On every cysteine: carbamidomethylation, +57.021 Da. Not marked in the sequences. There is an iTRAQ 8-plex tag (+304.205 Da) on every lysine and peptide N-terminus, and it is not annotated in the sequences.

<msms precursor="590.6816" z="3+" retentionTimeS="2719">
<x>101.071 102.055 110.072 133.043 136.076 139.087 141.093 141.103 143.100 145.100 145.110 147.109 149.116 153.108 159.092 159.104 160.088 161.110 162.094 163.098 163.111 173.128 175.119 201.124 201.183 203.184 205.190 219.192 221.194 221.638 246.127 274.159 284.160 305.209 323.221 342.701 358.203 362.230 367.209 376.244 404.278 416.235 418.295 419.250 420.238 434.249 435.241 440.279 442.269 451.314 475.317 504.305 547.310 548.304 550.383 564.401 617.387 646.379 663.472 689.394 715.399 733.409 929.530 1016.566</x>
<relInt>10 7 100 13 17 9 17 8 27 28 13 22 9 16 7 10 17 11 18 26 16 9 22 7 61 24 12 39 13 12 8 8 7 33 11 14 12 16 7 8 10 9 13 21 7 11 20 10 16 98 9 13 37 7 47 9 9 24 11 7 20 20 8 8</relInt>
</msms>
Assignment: NQVSLTCLVK
P(correct): 99%
Other candidates: none
Modifications: only the fixed ones | Precursor error: -5.7 ppm | Share of listed intensity explained: 29% | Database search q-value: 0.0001 | Observed mass: 1769.023 Da | Residues whose order the peaks leave open: L5-C7
Peak assignments: 451.314 [y1], 550.383 [y2], 663.472 [y3], 419.250 [b1], 547.310 [b2], 646.379 [b3], 733.409 [b4], 715.399 [b4-H2O], 929.530 [b6-H2O], 101.071 [immonium Q], 133.043 [immonium C(cam)], 305.209 [tag ion]

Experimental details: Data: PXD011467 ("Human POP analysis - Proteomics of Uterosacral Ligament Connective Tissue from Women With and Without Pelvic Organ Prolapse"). Organism(s): Homo sapiens. Sample conditions: material: uterosacral ligament connective tissue. Enzyme: trypsin. Instrument | Q Exactive.